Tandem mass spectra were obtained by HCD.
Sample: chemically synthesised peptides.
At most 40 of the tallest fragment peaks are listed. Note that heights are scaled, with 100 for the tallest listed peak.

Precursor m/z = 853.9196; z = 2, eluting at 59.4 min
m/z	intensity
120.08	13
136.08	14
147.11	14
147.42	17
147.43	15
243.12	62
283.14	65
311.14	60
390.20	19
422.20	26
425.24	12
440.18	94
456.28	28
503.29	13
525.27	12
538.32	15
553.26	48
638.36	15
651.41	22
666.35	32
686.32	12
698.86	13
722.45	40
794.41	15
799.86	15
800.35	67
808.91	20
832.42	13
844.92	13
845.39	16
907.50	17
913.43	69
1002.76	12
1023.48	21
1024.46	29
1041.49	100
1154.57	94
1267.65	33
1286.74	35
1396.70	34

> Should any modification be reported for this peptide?
No, none to report.

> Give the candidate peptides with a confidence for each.
YFELLQLDFDFEK
Reliability: confident, 99%

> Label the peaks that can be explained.
y1 147.11, y6 800.35, y7 913.43, y8 1041.49, y9 1154.57, y10 1267.65, y11 1396.70, y11^2 698.86, b2 311.14, b3 440.18, b4 553.26, b5 666.35, b6 794.41, b7 907.50, y8-H2O 1023.48, y8-NH3 1024.46, a2 283.14, a4 525.27, a5 638.36, p-H2O^2 844.92, internal FEL 390.20, internal FELL 503.29, Imm-F 120.08, Imm-Y 136.08

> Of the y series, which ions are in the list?
y1, y6, y7, y8, y9, y10 and y11.